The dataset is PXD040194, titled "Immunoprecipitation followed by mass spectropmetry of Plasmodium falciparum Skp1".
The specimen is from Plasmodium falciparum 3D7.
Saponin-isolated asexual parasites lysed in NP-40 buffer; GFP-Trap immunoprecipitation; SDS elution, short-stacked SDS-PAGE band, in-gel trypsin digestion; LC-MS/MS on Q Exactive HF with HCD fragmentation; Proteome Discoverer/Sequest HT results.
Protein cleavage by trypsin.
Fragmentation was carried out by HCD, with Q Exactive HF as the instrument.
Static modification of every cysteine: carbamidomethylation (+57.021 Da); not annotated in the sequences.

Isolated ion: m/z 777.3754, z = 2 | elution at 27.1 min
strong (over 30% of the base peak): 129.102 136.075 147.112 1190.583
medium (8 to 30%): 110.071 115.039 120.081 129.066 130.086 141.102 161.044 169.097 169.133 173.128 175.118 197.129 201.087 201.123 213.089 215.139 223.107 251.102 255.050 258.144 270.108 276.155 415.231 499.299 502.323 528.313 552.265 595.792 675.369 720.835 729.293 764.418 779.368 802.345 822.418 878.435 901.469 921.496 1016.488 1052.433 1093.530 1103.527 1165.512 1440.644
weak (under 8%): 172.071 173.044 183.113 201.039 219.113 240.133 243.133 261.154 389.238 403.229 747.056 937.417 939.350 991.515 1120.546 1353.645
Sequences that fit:
- ISYSSDHFDLLEK (0.99)
Error: -3.0 ppm
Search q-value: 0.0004
From protein: glutamate--tRNA ligase (PF3D7_1349200, Q8IDK7)
Position in protein: 379-391
Order not fixed by the main ion series: none
Peak labels: 147.112 y1; 276.155 y2; 389.238 y3; 502.323 y4; 764.418 y6; 901.469 y7; 1016.488 y8; 1103.527 y9; 552.265 y9²⁺; 1190.583 y10; 595.792 y10²⁺; 1353.645 y11; 1440.644 y12; 720.835 y12²⁺; 201.123 b2; 937.417 b8; 1052.433 b9; 1165.512 b10; 129.102 y1-H2O; 130.086 y1-NH3; 258.144 y2-H2O; 183.113 b2-H2O; 173.128 a2; 215.139 int. LE-CO; 223.107 int. SY-CO; 243.133 int. LE; 251.102 int. SY; 110.071 imm. H; 120.081 imm. F; 136.075 imm. Y